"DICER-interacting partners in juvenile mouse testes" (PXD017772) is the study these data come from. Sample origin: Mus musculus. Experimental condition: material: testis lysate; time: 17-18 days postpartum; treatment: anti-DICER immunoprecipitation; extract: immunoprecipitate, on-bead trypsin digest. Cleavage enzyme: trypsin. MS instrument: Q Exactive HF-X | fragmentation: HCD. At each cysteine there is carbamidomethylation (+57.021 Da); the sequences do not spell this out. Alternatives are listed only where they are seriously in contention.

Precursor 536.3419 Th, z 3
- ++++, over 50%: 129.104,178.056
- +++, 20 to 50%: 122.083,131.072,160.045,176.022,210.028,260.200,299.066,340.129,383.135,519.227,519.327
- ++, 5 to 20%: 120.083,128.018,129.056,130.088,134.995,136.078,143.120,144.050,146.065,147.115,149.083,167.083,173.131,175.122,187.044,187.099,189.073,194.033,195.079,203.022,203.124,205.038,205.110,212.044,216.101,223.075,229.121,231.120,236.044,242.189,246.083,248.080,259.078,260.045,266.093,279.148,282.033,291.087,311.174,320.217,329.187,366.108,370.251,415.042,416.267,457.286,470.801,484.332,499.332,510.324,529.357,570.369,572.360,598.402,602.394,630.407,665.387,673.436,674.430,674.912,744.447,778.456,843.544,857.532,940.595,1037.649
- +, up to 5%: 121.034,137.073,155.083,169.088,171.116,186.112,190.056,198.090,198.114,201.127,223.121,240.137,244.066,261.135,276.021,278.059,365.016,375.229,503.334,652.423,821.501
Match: LKQSLPPGLAVKDLK - 90%
Formula: C74H131N19O20
Monoisotopic mass: 1605.9818 Da
Mass error: +13.7 ppm
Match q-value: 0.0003
Source protein: Large ribosomal subunit protein eL38 (Rpl38, Q9JJI8)
Taxon: Mus musculus
Observed mass: 1606.004 Da
What each peak is: y(1)-H2O at 129.104, y(1)-NH3 at 130.088, y(1) at 147.115, b(2) at 242.189, y(2) at 260.200, b(3) at 370.251, y(3) at 375.229, b(4) at 457.286, y(9) 2+ at 470.801, y(10)-H2O 2+ at 510.324, y(10) 2+ at 519.327, b(5) at 570.369, y(5) at 602.394, y(6) at 673.436, y(13)-NH3 2+ at 674.912, b(8) at 821.501, y(8) at 843.544, y(9) at 940.595, y(10) at 1037.649